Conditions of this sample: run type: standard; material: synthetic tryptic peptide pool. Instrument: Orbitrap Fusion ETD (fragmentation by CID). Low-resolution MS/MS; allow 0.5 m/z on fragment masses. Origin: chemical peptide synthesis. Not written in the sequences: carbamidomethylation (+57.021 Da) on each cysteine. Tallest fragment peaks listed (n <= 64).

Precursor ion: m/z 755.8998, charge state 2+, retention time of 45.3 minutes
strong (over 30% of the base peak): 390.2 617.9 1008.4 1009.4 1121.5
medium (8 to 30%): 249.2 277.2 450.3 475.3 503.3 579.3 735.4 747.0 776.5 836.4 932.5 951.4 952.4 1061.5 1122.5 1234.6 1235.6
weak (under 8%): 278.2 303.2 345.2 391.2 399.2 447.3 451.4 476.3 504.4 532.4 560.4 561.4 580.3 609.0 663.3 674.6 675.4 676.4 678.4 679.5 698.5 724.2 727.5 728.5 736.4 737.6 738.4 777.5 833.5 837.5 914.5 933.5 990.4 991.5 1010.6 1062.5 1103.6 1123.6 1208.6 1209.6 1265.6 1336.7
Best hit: YIIIGDTGVEFGAR
Estimated confidence: 0.99
PTMs: none
Calculated mass: 1509.7827 Da
Bond coverage: 13 of 13
Precursor neutral mass: 1509.785 Da
Stretches of unproven order: none
Ion assignments: 249.2 [a2] | 277.2 [b2] | 303.2 [y3] | 390.2 [b3] | 391.2 [b3+i] | 450.3 [y4] | 451.4 [y4+i] | 475.3 [a4] | 503.3 [b4] | 504.4 [b4+i] | 532.4 [a5] | 560.4 [b5] | 579.3 [y5] | 580.3 [y5+i] | 617.9 [y12^2] | 674.6 [y13^2] | 675.4 [b6] | 676.4 [b6+i] | 678.4 [y6] | 679.5 [y6+i] | 735.4 [y7] | 736.4 [y7+i] | 747.0 [precursor-H2O^2] | 776.5 [b7] | 777.5 [b7+i] | 833.5 [b8] | 836.4 [y8] | 837.5 [y8+i] | 914.5 [b9-H2O] | 932.5 [b9] | 951.4 [y9] | 952.4 [y9+i] | 990.4 [y10-H2O] | 1008.4 [y10] | 1009.4 [y10+i] | 1061.5 [b10] | 1062.5 [b10+i] | 1103.6 [y11-H2O] | 1121.5 [y11] | 1122.5 [y11+i] | 1208.6 [b11] | 1209.6 [b11+i] | 1234.6 [y12] | 1235.6 [y12+i] | 1265.6 [b12] | 1336.7 [b13]